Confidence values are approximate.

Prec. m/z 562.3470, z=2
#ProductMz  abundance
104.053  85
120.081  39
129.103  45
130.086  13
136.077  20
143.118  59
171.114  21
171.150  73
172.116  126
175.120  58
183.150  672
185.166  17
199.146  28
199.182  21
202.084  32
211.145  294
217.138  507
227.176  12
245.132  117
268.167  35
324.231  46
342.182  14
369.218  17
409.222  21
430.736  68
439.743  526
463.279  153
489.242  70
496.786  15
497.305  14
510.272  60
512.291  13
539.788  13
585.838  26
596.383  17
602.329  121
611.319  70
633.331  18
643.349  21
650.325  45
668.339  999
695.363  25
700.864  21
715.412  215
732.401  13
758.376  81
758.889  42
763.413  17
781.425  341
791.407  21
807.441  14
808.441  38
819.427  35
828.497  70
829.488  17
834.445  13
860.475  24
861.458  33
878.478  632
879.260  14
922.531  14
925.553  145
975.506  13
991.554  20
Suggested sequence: VVPLLIEQGR
P(correct): 90%
Modifications: none | Elemental formula: C51H90N14O14 | Calculated mass: 1122.6761 Da | Explained intensity: 14% | Bonds covered: 6 of 9 | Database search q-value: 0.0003 | Source protein: Tetratricopeptide repeat protein (C3Y92_16260, A0A4P6HR59) | Location: 444-453
Fragment annotation:
a2 171.150
y1 175.120
b2 199.146
y8^2+ 463.279
y4 489.242
y5 602.329
y6 715.412
y7 828.497
y8 925.553
Likely interfering peptide: MLPIGTTFSR/2 at m/z 561.81, with b2 245.132, y3 409.222, y4 510.272, b5 512.291, y5 611.319, y6 668.339, y7 781.425, b8 861.458, y8 878.478

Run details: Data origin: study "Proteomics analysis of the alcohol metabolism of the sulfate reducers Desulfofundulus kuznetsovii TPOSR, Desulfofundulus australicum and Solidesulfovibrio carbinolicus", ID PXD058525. Proteolysis was carried out with trypsin. Instrument = Orbitrap Exploris 480; fragmentation = HCD.